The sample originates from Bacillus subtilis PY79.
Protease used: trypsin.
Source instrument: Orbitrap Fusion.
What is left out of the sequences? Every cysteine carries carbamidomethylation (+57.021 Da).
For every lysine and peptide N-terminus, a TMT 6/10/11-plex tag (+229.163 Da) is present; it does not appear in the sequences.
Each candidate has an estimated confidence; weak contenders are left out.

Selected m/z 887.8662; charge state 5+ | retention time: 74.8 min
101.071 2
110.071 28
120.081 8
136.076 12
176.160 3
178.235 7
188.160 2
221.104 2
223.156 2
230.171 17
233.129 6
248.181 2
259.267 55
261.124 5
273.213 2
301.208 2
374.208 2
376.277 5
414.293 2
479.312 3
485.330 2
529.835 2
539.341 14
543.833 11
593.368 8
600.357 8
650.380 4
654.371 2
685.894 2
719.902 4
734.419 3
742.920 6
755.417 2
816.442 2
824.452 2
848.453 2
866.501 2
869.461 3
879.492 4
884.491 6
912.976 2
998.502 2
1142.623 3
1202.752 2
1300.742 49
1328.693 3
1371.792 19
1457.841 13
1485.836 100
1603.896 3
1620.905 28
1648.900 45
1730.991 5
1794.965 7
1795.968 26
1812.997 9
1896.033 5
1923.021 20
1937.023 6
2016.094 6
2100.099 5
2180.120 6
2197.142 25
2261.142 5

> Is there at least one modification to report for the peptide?
Yes, the peptide carries oxidation on M22.

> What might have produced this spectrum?
ALADKEVDANYFQHIPYLEQEM(+15.99)KENTDYK
Match probability: 99%
Also possible: n/a

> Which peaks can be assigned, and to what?
  376.28 y1
  539.34 y2
  654.37 y3
  755.42 y4
  869.46 y5
  998.50 y6
  301.21 b1
  414.29 b2
  485.33 b3
  600.36 b4
  479.31 b5²⁺
  543.83 b6²⁺
  593.37 b7²⁺
  1371.79 b9
  1485.84 b10
  1648.90 b11
  1795.97 b12
  734.42 b10-H2O²⁺
  816.44 b11-NH3²⁺
  273.21 a1
  1457.84 a10
  1620.91 a11
  233.13 internal PY-CO
  261.12 internal PY
  374.21 internal IPY
  101.07 immonium Q
  110.07 immonium H
  120.08 immonium F
  136.08 immonium Y
  230.17 tag ion

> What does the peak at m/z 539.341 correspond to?
mz=539.341; ion=y2; description=the last 2 residues (YK), charge 1+

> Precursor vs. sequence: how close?
The error is +1.8 ppm relative to the theoretical m/z of 887.8646.

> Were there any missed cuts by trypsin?
2, on the C-terminal side of K5 and K23.

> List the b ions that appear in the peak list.
b1, b2, b3, b4, b5, b6, b7, b9, b10, b11 and b12.